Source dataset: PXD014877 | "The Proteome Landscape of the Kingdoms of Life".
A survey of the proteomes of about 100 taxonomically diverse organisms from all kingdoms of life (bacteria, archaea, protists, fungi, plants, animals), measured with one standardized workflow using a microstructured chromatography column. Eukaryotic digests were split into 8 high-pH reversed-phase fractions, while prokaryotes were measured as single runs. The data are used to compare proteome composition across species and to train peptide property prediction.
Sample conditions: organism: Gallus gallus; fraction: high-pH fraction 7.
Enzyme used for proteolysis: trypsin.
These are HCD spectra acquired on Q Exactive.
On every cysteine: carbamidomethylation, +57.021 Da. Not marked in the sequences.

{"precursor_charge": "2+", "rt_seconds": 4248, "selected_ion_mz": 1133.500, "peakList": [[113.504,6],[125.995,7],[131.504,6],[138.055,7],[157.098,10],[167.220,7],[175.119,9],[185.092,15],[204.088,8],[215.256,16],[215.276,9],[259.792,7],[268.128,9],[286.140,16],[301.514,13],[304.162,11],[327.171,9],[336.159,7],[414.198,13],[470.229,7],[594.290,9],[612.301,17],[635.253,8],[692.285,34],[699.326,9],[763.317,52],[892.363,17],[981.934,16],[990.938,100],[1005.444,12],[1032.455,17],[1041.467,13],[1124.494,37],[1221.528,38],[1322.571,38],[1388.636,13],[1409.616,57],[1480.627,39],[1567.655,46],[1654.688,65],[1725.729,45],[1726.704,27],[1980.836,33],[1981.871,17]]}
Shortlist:
  SPTPSAASSASTSELEAGSDEER, high
PTMs: none
Molecular formula: C89H144N26O43
Calculated mass: 2264.9881 Da
Cleavages seen: 17 of 22
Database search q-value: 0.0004
Protein match: Protein phosphatase Slingshot homolog 1 (SSH1, A0A8V0ZIN0)
Protein positions: 9-31
Observed mass: 2264.985 Da
Residues whose order the peaks leave open: S1-P2, P4-S5, S13-E14, S19-E21
Peak annotations: 157.098 a2 | 175.119 y1 | 185.092 b2 | 268.128 b3-H2O | 286.140 b3 | 304.162 y2 | 414.198 internal PSAAS | 470.229 b5 | 594.290 b7-H2O | 612.301 b7 | 635.253 y5 | 692.285 y6 | 699.326 b8 | 763.317 y7 | 892.363 y8 | 981.934 y20-H2O^2 | 990.938 y20^2 | 1005.444 y9 | 1032.455 y21-H2O^2 | 1041.467 y21^2 | 1124.494 prec-H2O^2 | 1221.528 y11 | 1322.571 y12 | 1409.616 y13 | 1480.627 y14 | 1567.655 y15 | 1654.688 y16 | 1725.729 y17 | 1980.836 y20